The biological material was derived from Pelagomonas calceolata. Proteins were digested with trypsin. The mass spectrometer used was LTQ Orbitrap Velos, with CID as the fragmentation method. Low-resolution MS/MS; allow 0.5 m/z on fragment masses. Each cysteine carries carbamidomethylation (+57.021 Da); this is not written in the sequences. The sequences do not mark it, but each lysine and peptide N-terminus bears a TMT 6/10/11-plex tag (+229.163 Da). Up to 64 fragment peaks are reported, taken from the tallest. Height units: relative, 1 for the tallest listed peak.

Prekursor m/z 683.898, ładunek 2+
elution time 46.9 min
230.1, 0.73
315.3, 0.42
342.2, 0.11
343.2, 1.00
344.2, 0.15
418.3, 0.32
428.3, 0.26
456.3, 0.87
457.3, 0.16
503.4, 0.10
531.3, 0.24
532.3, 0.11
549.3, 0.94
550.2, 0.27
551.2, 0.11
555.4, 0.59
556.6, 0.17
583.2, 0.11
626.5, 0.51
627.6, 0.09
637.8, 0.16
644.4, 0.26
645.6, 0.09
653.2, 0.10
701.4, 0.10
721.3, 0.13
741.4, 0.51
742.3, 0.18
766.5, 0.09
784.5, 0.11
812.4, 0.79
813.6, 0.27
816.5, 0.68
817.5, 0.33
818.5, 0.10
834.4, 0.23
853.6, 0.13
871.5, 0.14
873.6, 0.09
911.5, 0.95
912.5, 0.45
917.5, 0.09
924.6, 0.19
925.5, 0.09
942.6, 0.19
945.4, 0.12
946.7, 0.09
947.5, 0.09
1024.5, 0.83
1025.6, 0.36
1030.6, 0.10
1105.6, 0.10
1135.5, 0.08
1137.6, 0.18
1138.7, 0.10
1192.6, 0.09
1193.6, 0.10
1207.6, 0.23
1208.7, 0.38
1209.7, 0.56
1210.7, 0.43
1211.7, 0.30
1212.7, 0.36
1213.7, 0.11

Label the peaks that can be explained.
[(583.2, "y5"), (741.4, "y7 +GT"), (812.4, "y8 +A"), (911.5, "y9 +V"), (1024.5, "y10 +I"), (343.2, "b1 +L"), (456.3, "b2 +I"), (555.4, "b3 +V"), (626.5, "b4 +A"), (784.5, "b6 +GT"), (871.5, "b7 +S"), (942.6, "b8 +A"), (1105.6, "b9 +Y"), (1192.6, "b10 +S"), (766.5, "b6-18"), (853.6, "b7-18"), (924.6, "b8-18"), (315.3, "a1"), (428.3, "a2"), (457.3, "b2 iso1"), (556.6, "b3 iso1"), (627.6, "b4 iso1"), (742.3, "y7 iso1"), (813.6, "y8 iso1"), (912.5, "y9 iso1"), (925.5, "b8-18 iso1"), (1025.6, "y10 iso1")]

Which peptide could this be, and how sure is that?
LIVAGTSAYSR (0.99)

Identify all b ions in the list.
b1, b2, b3, b4, b6, b7, b8, b9 and b10.

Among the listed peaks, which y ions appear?
y5, y7, y8, y9 and y10.

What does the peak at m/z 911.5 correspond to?
Identity of m/z 911.5: y9 - the last 9 residues (VAGTSAYSR), charge 1+.